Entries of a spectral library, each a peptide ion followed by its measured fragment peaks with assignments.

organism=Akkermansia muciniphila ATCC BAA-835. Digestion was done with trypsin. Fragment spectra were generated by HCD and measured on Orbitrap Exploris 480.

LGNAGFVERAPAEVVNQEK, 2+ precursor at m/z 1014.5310
    (112.718 11%)
    (112.730 34%)
    (112.774 16%)
    (112.785 50%)
    (112.841 15%)
    (129.102 14%) y1-18
    (130.085 9%) y1-17
    (147.113 18%) y1
    (243.109 20%) internal-NQ
    (258.145 18%) y2-18
    (276.156 24%) y2
    (285.156 16%) b3
    (328.199 9%) a4
    (356.192 11%) b4
    (372.147 11%)
    (386.204 18%) y3-18
    (387.189 26%) y3-17
    (404.214 24%) y3
    (483.219 9%)
    (501.230 27%) y4-17
    (518.257 89%) y4
    (543.256 11%) b6-17
    (600.299 9%) y5-17
    (617.325 48%) y5
    (642.324 9%) b7-17
    (656.835 27%) b13^2
    (700.360 11%)
    (706.368 27%) b14^2
    (716.393 24%) y6
    (755.901 10%) b15^2
    (786.442 10%)
    (795.415 11%)
    (813.442 23%)
    (836.932 11%) y15^2
    (837.440 13%) y15^2+i
    (845.439 12%) y7
    (872.955 10%)
    (876.955 16%) b17^2
    (926.529 25%)
    (929.473 9%) y17^2
    (929.976 13%) y17^2+i
    (941.474 20%) b18^2
    (944.499 19%) b9
    (957.986 9%) y18^2
    (958.491 15%) y18^2+i
    (987.539 14%)
    (996.517 12%)
    (997.530 25%) b10-18
    (998.546 11%)
    (1005.529 21%) precursor-18^2
    (1006.019 100%) precursor-17^2
    (1016.525 22%)
    (1084.557 12%) y10
    (1183.624 17%) b12
    (1240.656 13%) y11
    (1312.661 48%) b13
    (1369.713 12%) y12
    (1411.731 45%) b14
    (1468.777 9%) y13
    (1482.813 22%) a15
    (1510.800 65%) b15
    (1624.845 22%) b16
    (1752.902 9%) b17
    (1753.928 11%)
Posterior probability: 99%

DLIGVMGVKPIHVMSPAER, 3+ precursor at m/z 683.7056
    (110.071 10%) immonium H
    (115.087 27%)
    (129.102 35%)
    (143.081 23%)
    (175.119 6%) y1
    (186.089 8%)
    (186.123 25%)
    (201.123 32%) a2
    (204.135 6%)
    (214.118 7%)
    (229.118 32%) b2
    (231.096 10%)
    (257.124 37%)
    (307.144 10%)
    (328.198 11%)
    (330.165 8%)
    (342.204 6%) b3
    (345.159 6%) internal-GVMG
    (399.224 16%) b4
    (416.231 7%) internal-MGVK
    (444.225 5%)
    (454.212 9%)
    (463.729 8%) y8^2
    (472.253 6%) y4
    (559.284 10%) y5
    (568.797 10%) y10^2
    (569.974 6%) y16^3
    (570.305 9%) y16^3+i
    (607.667 9%) y17^3
    (632.840 18%) y11^2
    (681.344 8%)
    (681.849 14%)
    (690.323 27%) y6
    (710.888 23%) y13^2
    (730.880 8%)
    (731.378 18%)
    (776.411 43%) y14^2
    (786.895 6%)
    (787.396 7%)
    (789.393 20%) y7
    (795.402 9%)
    (795.903 25%)
    (796.404 27%)
    (825.948 9%) y15^2
    (837.425 11%)
    (837.921 13%)
    (845.430 6%)
    (845.930 23%)
    (846.428 83%)
    (846.927 100%)
    (854.456 60%) y16^2
    (895.461 7%)
    (895.964 18%)
    (896.460 27%)
    (901.449 6%)
    (911.000 14%) y17^2
    (926.450 10%) y8
    (944.474 8%)
    (952.983 17%)
    (953.483 27%)
    (994.488 6%)
    (1136.588 49%) y10
    (1263.621 6%)
    (1264.666 8%)
Posterior probability: 99%

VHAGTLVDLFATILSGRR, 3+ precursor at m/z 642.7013
    (110.071 12%) immonium H
    (120.081 4%) immonium F
    (129.102 3%)
    (136.076 1%)
    (138.066 1%)
    (164.118 2%)
    (166.061 19%)
    (175.119 5%) y1
    (181.108 2%) internal-HA-28
    (209.103 7%) internal-HA
    (209.140 10%) a2
    (220.108 13%)
    (230.114 1%) internal-AGT
    (237.134 41%) b2
    (254.150 1%)
    (290.162 1%) b6^2
    (308.171 12%) b3
    (343.197 1%) internal-AGTL
    (365.194 1%) b4
    (448.229 1%) b5-18
    (458.246 2%) y4-17
    (466.237 1%) b5
    (475.273 2%) y4
    (567.343 17%) y10^2
    (571.329 2%) y5-17
    (579.320 1%) b6
    (588.359 2%) y5
    (603.675 4%)
    (604.670 1%)
    (609.679 40%) y17^3
    (613.343 1%)
    (624.855 3%) y11^2
    (625.359 3%) y11^2+i
    (631.025 4%)
    (636.701 3%) precursor-18^3
    (674.389 4%) y12^2
    (684.414 1%) y6-17
    (694.346 1%)
    (701.434 1%) y6
    (730.929 6%) y13^2
    (781.456 5%) y14^2
    (781.957 6%) y14^2+i
    (785.464 2%) y7-17
    (793.419 2%) b8
    (800.965 3%) y15-18^2
    (802.483 3%) y7
    (809.967 42%) y15^2
    (823.475 1%)
    (823.976 2%)
    (836.479 6%) y16-18^2
    (845.486 100%) y16^2
    (850.978 1%)
    (856.497 2%) y8-17
    (873.525 2%) y8
    (906.508 2%) b9
    (914.014 3%) y17^2
    (1003.562 2%) y9-17
    (1020.601 1%) y9
    (1116.644 1%) y10-17
    (1231.683 2%) y11-17
    (1248.710 1%) y11
Posterior probability: 99%

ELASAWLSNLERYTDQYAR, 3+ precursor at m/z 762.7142
    (101.071 13%) immonium Q
    (102.055 24%) a1
    (110.071 18%)
    (120.081 35%)
    (129.102 55%)
    (136.076 29%) immonium Y
    (159.092 14%) immonium W
    (175.119 23%) y1
    (197.128 15%)
    (215.139 69%) a2
    (243.133 31%) b2
    (365.182 17%)
    (537.278 35%) y4
    (594.533 26%)
    (594.727 36%)
    (594.921 14%)
    (636.364 19%)
    (658.332 13%)
    (702.781 19%)
    (702.982 26%)
    (706.906 15%)
    (709.725 66%)
    (716.368 33%)
    (738.898 15%)
    (742.907 51%)
    (743.156 59%)
    (754.405 16%)
    (754.609 16%)
    (754.801 14%)
    (754.998 17%)
    (756.596 15%)
    (757.410 32%)
    (757.602 26%)
    (758.363 56%) y12^2
    (759.352 14%)
    (759.804 45%)
    (760.002 97%)
    (760.199 100%)
    (760.398 52%)
    (760.596 15%)
    (767.393 14%) b13^2
    (775.168 15%)
    (775.412 30%)
    (814.904 58%) y13^2
    (827.941 19%)
    (828.189 22%)
    (833.443 15%)
    (843.917 41%)
    (845.701 48%)
    (845.950 54%)
    (850.188 14%)
    (873.975 20%)
    (874.223 32%)
    (878.459 15%)
    (899.471 16%)
    (906.232 27%)
    (906.482 31%)
    (907.949 89%) y14^2
    (909.436 13%)
    (910.482 20%)
    (910.736 22%)
    (943.465 43%) y15^2
    (986.980 62%) y16^2
    (1022.501 87%) y17^2
Posterior probability: 99%